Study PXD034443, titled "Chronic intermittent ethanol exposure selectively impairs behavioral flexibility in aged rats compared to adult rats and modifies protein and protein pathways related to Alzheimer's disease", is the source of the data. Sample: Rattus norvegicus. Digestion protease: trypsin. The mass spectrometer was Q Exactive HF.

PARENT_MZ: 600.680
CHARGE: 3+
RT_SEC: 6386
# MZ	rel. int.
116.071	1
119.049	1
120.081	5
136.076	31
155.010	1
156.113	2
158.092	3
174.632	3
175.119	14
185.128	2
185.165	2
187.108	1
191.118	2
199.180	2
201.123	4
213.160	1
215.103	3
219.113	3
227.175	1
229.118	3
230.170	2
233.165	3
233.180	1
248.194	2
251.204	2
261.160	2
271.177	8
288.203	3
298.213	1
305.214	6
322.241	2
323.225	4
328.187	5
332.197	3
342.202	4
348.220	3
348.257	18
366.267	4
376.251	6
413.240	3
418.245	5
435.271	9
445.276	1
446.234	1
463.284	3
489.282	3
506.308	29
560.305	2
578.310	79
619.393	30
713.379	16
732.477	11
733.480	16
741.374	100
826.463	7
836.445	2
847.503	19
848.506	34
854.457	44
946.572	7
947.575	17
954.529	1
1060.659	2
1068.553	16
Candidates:
- (+304.21)-ASDYLVDLIAFLR - 99%
Chemical formula: C78[13C]7H135N17[15N]2O23 | Calculated mass: 1799.0154 Da | Intensity explained: 84% | Bond coverage: 12 of 12
Fragment matches:
  175.119 y1
  288.203 y2
  435.271 y3
  506.308 y4
  619.393 y5
  732.477 y6
  847.503 y7
  946.572 y8
  376.251 b1
  463.284 b2
  578.310 b3
  741.374 b4
  854.457 b5
  1068.553 b7
  158.092 y1-NH3
  271.177 y2-NH3
  418.245 y3-NH3
  489.282 y4-NH3
  445.276 b2-H2O
  560.305 b3-H2O
  836.445 b5-H2O
  348.257 a1
  713.379 a4
  826.463 a5
  185.128 IA internal
  185.165 LV-CO internal
  187.108 VD-CO internal
  191.118 AF-CO internal
  199.180 LI-CO internal
  201.123 DL-CO internal
  213.160 LV internal
  215.103 VD internal
  219.113 AF internal
  227.175 LI internal
  229.118 DL internal
  233.165 FL-CO internal
  261.160 FL internal
  298.213 LIA internal
  328.187 LVD internal
  332.197 IAF internal
  342.202 DLI internal
  413.240 DLIA internal
  120.081 imm F
  136.076 imm Y
  305.214 cleaved tag